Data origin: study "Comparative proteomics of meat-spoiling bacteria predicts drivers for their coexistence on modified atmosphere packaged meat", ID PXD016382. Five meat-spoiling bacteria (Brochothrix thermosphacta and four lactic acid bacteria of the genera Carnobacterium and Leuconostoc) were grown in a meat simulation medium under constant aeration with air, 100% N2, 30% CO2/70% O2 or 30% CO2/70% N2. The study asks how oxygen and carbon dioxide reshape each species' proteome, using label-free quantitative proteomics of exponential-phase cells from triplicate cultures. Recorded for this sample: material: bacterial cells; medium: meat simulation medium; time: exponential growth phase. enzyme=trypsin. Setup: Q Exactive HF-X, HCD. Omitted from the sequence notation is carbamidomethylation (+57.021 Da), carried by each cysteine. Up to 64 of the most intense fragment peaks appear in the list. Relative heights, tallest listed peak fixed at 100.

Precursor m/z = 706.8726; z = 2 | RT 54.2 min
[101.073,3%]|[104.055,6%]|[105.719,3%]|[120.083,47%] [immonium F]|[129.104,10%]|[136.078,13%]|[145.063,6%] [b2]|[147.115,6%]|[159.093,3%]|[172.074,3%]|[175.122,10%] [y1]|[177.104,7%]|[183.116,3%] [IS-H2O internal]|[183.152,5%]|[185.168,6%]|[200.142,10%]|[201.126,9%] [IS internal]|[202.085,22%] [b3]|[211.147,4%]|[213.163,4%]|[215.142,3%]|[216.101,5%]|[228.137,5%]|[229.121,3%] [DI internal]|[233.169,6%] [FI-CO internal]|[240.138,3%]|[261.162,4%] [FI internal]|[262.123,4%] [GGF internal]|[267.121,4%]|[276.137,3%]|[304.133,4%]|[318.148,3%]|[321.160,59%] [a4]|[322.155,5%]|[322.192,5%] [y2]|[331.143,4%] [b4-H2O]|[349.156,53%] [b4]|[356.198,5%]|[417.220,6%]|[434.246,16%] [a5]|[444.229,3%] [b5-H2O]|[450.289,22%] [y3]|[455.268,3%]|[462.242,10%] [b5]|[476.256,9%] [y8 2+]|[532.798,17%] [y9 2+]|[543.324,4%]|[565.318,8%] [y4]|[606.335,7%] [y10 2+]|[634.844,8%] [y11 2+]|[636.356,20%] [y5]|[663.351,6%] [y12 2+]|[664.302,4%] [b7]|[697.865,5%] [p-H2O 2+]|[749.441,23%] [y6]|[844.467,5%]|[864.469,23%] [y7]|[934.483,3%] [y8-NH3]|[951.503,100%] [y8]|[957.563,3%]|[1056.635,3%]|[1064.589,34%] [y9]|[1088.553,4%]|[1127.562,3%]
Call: SGGFISDIADKFR
Conf.: 99%
Elemental formula: C63H97N17O20 | Monoisotopic mass: 1411.7096 Da | Mass error: +14.9 ppm | Matched intensity: 78% | Backbone bonds with an ion: 12 of 12 | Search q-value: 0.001 | Observed mass: 1411.731 Da | Peptide ends: one end was not made by the enzyme | Order taken from the database: none